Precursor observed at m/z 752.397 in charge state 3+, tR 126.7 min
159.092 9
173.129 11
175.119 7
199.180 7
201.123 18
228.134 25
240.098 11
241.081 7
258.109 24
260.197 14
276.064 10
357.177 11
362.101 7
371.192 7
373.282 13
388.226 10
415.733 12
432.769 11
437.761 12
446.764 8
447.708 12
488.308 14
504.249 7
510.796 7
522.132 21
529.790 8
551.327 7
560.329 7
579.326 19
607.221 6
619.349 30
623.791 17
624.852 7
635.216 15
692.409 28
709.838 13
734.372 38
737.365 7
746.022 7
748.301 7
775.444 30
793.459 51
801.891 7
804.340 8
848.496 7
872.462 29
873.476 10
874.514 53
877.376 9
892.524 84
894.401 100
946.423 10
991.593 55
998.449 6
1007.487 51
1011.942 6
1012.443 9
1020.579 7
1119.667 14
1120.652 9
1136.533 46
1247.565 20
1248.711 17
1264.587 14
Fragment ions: 260.197 is y2+ +LK, 373.282 is y3+ +L, 488.308 is y4+ +D, 619.349 is y5+ +M, 734.372 is y6+ +D, 894.401 is y7+ +C[Carbamidomethyl], 447.708 is y7++, 1007.487 is y8+ +L, 504.249 is y8++, 1136.533 is y9+ +E, 1264.587 is y10+ +Q, 201.123 is b2+ +VT, 579.326 is b5+ +LAH[Carbamidomethyl], 692.409 is b6+ +L, 793.459 is b7+ +T, 892.524 is b8+ +V, 446.764 is b8++, 991.593 is b9+ +V, 1119.667 is b10+ +Q, 560.329 is b10++, 1248.711 is b11+ +E, 624.852 is b11++, 877.376 is y7-NH3+, 1247.565 is y10-NH3+, 623.791 is y10-H2O++, 775.444 is b7-H2O+, 388.226 is b7-H2O++, 874.514 is b8-H2O+, 437.761 is b8-H2O++, 551.327 is b10-H2O++, 173.129 is a2+, 228.134 is int VQ, 240.098 is int QE-H2O, 258.109 is int QE, 276.064 is int C[Carbamidomethyl]D, 357.177 is int VQE, 362.101 is int DMD, 371.192 is int QEL, 522.132 is int C[Carbamidomethyl]DMD
Call: VTLAH[Carbamidomethyl]LTVVQELC[Carbamidomethyl]DMDLLK, 0.70
Precursor neutral mass: 2254.169 Da

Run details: This sample is of Nematostella vectensis origin. Proteolysis was carried out with trypsin. Acquisition: HCD on Q Exactive.